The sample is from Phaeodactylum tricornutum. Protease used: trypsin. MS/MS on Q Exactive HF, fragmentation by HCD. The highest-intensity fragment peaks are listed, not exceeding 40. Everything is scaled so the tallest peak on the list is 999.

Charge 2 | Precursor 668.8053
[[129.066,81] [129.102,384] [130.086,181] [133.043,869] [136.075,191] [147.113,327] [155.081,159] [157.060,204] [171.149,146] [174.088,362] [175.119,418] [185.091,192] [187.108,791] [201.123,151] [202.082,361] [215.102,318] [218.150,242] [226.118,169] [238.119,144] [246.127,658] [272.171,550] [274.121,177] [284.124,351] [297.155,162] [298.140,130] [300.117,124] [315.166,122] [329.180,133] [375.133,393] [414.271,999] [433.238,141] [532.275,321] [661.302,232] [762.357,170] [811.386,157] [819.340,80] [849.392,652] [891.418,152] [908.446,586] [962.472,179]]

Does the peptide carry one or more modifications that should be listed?
Yes, it carries carbamidomethylation on C3.

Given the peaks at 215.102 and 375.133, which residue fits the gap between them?
Here the gap is 160.031, a match for cysteine (C) with carbamidomethylation with its residue mass of 160.031.

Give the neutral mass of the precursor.
First m/z − 1.00728, then × 2: 1335.596 Da.

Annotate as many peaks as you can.
y1-H2O = 129.102, y1-NH3 = 130.086, Imm-C(cam) = 133.043, y1 = 147.113, a2 = 187.108, y2-NH3 = 201.123, b2 = 215.102, y2 = 218.150, y3-H2O = 329.180, b3 = 375.133, y6 = 532.275, y8 = 762.357, y9 = 849.392, y10 = 962.472

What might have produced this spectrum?
DVC[Carbamidomethyl]LSTEGGAEAK 99%